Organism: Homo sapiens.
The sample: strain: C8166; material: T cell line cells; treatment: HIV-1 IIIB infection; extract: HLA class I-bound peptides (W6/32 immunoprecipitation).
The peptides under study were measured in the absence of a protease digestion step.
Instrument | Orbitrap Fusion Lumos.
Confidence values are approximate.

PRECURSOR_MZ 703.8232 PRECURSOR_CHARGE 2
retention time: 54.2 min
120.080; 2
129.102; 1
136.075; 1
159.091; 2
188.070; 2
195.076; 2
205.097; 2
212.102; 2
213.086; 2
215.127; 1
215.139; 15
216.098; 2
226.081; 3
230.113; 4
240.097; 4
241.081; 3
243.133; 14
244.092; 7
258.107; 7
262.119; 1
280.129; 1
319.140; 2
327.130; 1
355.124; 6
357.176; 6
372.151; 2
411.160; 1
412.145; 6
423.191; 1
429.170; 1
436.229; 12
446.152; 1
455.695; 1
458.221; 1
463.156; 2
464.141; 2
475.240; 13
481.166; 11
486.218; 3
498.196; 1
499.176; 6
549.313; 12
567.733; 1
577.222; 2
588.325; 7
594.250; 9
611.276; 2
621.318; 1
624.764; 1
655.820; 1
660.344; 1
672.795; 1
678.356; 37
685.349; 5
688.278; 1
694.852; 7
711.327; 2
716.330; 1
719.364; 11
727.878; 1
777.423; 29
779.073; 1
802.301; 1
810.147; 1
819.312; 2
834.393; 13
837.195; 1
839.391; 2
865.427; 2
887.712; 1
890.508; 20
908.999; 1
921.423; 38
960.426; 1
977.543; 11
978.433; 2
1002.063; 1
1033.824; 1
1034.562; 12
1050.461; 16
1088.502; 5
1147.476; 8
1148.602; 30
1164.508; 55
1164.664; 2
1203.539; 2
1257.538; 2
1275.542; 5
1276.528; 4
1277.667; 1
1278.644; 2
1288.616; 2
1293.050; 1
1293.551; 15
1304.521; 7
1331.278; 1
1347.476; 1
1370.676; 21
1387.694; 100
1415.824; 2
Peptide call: IENESDMIRNW (prob. 0.99)
Formula: C59H91N17O21S | Calculated monoisotopic mass: 1405.6296 Da | Share of listed intensity explained: 35% | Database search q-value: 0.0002 | Organism: Homo sapiens | Measured neutral mass: 1405.632 Da
Peak assignments: imm(W) = 159.09, y1 = 205.10, a2 = 215.14, b2 = 243.13, y2 = 319.14, b3 = 357.18, internal NESD = 446.15, a4 = 458.22, y3 = 475.24, b4 = 486.22, y4 = 588.33, b6 = 688.28, y5 = 719.36, b7 = 819.31, y6 = 834.39, y7 = 921.42, y8 = 1050.46, b9 = 1088.50, y9-NH3 = 1147.48, y9 = 1164.51, y10-H2O = 1275.54, y10-NH3 = 1276.53, y10 = 1293.55
Likely interfering peptide: QENGSLVEIRNF (2+), giving b2 = 258.11, y2 = 280.13, b3 = 372.15, b4 = 429.17, y3 = 436.23, y4 = 549.31, y5 = 678.36, y6 = 777.42, y7 = 890.51, y8 = 977.54, y9 = 1034.56, y10 = 1148.60